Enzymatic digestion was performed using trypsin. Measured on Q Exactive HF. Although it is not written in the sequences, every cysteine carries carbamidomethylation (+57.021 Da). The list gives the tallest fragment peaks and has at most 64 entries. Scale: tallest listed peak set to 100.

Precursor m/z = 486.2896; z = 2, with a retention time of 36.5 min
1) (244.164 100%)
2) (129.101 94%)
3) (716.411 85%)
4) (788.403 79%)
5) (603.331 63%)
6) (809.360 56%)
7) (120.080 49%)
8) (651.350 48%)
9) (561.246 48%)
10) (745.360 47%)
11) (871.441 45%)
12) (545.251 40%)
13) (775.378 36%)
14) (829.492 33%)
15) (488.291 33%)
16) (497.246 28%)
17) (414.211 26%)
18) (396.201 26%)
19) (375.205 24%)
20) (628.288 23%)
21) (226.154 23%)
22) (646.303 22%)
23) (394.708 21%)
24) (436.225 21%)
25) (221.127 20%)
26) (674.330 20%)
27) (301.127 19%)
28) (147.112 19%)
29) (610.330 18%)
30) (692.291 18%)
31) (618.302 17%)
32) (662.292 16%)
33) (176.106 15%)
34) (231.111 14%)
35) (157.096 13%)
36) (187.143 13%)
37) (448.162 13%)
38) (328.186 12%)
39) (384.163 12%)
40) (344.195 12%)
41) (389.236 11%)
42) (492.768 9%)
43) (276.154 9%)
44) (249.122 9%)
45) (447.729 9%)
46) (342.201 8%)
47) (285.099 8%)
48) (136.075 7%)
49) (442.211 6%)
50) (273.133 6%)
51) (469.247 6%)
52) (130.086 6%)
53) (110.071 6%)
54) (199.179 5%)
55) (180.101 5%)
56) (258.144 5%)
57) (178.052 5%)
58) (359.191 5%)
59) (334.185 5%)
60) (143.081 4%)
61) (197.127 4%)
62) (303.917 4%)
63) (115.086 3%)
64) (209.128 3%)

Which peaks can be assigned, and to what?
115.086 (a2); 129.101 (y1-H2O); 130.086 (y1-NH3); 143.081 (b2); 147.112 (y1); 258.144 (y2-H2O); 276.154 (y2); 389.236 (y3); 603.331 (y5); 716.411 (y6); 829.492 (y7)

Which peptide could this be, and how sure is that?
AALLDVLEK
Est. probability: 99%

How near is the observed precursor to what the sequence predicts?
That is an error of -5.4 ppm, since the calculated m/z is 486.2922.